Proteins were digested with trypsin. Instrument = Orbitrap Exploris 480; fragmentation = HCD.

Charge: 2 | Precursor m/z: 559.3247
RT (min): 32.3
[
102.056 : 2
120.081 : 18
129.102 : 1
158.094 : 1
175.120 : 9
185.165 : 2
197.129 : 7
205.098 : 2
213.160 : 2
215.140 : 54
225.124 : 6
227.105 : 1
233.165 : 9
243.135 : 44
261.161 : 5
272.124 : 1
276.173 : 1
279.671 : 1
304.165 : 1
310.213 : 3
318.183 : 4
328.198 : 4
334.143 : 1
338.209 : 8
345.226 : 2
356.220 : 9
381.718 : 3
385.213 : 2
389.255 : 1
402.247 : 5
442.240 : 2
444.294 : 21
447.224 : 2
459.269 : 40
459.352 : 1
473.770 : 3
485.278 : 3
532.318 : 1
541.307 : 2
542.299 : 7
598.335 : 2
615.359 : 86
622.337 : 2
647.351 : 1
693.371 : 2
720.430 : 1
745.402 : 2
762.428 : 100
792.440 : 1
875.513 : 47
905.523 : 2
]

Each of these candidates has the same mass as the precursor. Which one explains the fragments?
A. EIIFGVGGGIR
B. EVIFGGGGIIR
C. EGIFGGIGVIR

Option A. Match counts for b and y ions: 11 for A, 1 for B and 3 for C.

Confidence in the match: almost certain, 99%
Assignments: 102.056 a1+, 120.081 imm(F), 158.094 y1-NH3+, 175.120 y1+, 205.098 int FG, 215.140 a2+, 225.124 b2-H2O+, 233.165 int IF-CO, 243.135 b2+, 261.161 int IF, 279.671 y6++, 304.165 int FGV, 318.183 int IFG, 328.198 y3-NH3+, 338.209 b3-H2O+, 345.226 y3+, 356.220 b3+, 381.718 y8++, 402.247 y4+, 442.240 y5-NH3+, 459.269 y5+, 485.278 b4-H2O+, 541.307 y6-NH3+, 542.299 b5-H2O+, 598.335 y7-NH3+, 615.359 y7+, 745.402 y8-NH3+, 762.428 y8+, 875.513 y9+